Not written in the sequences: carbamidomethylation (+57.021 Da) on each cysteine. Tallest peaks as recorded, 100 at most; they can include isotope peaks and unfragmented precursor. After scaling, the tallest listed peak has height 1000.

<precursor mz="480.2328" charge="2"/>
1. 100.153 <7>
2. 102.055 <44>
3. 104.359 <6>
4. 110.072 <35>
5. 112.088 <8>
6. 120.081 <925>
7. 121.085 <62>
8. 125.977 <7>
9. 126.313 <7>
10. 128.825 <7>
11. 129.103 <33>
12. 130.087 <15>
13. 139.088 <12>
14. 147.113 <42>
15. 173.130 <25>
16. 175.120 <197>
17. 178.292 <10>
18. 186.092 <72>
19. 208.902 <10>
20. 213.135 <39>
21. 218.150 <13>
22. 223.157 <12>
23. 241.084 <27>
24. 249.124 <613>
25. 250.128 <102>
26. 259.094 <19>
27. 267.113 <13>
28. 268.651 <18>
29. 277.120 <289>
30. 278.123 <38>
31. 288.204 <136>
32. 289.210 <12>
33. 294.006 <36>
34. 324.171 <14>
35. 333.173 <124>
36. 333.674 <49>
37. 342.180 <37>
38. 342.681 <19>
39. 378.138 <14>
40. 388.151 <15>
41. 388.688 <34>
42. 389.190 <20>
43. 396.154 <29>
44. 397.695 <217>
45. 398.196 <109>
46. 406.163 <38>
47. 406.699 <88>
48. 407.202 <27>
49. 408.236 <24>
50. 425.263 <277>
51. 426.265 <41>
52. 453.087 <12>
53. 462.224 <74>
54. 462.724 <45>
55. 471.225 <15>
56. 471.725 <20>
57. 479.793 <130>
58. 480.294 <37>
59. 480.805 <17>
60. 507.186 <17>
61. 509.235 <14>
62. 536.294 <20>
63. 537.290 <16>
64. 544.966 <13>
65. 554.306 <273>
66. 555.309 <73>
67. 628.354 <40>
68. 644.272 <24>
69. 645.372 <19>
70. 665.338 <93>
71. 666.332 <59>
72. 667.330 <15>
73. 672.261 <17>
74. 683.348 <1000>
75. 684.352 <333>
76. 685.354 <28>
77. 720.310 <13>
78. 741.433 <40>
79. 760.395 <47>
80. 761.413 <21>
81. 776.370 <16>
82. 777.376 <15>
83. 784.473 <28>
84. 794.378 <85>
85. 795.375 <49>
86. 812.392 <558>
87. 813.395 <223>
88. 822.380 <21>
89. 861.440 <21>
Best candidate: FEEELHR - toss-up; or EFEELHR - long shot
These differ by one swap of neighbours.
Neutral mass: 958.451 Da
Peaks accounted for, assuming the first:
* 102.055 = E immonium
* 110.072 = H immonium
* 112.088 = R-NH3 immonium
* 120.081 = F immonium
* 121.085 = F immonium M+1
* 175.120 = y_1
* 241.084 = internal EE-H2O
* 249.124 = a_2
* 250.128 = a_2 M+1
* 259.094 = internal EE
* 268.651 = y_4-H2O²⁺
* 277.120 = b_2
* 278.123 = b_2 M+1
* 333.173 = y_5-H2O²⁺
* 333.674 = y_5-H2O²⁺ M+1
* 342.180 = y_5²⁺
* 342.681 = y_5²⁺ M+1
* 388.151 = b_3-H2O
* 397.695 = y_6-H2O²⁺
* 398.196 = y_6-H2O²⁺ M+1
* 406.163 = b_3
* 406.699 = y_6²⁺
* 407.202 = y_6²⁺ M+1
* 408.236 = y_3-NH3
* 425.263 = y_3
* 426.265 = y_3 M+1
* 471.225 = p-H2O²⁺
* 471.725 = p-NH3²⁺
* 509.235 = internal EELH
* 536.294 = y_4-H2O
* 554.306 = y_4
* 555.309 = y_4 M+1
* 665.338 = y_5-H2O
* 683.348 = y_5
* 684.352 = y_5 M+1
* 794.378 = y_6-H2O
* 795.375 = y_6-H2O M+1
* 812.392 = y_6
* 813.395 = y_6 M+1
Apparently also in the isolation window: VTDALNATR, charge 2, m/z 480.76; its peaks: y_6 645.372, b_7 685.354, y_7 760.395, y_8 861.440

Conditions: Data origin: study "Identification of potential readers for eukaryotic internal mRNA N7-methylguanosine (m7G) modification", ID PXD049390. Origin (species): Homo sapiens. The sample: strain: HepG2; material: cell lysate; extract: biotinylated RNA probe streptavidin pull-down; fraction: gel band 04. Protein cleavage by trypsin. The instrument in this experiment was Orbitrap Fusion Lumos.